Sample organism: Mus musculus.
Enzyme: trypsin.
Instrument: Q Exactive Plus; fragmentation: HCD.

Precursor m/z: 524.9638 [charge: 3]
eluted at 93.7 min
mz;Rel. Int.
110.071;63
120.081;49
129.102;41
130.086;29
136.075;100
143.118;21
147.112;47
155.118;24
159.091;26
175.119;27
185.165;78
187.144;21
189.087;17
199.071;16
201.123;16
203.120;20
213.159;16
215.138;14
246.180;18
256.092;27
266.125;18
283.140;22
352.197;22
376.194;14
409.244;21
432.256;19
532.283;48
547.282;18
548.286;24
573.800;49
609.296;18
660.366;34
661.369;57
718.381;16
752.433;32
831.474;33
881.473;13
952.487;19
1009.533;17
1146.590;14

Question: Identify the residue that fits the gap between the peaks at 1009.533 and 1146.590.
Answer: Measured gap 137.057 versus residue mass 137.059: a match to histidine (H).

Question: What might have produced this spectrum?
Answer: IVTIHQEPFVYVK - near certain, 99%

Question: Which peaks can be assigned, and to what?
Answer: 110.071 -> imm(H) | 120.081 -> imm(F) | 129.102 -> y1-18 | 130.086 -> y1-17 | 136.075 -> imm(Y) | 147.112 -> y1 | 185.165 -> a2 | 187.144 -> int. TI-28 | 201.123 -> int. VT | 213.159 -> b2 | 215.138 -> int. TI | 246.180 -> y2 | 266.125 -> int. HQ | 352.197 -> int. TIH | 409.244 -> y3 | 573.800 -> y9^2+ | 752.433 -> y6 | 881.473 -> y7 | 1009.533 -> y8 | 1146.590 -> y9

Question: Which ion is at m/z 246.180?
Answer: m/z 246.180: y2, the last 2 residues (VK), charge 1+.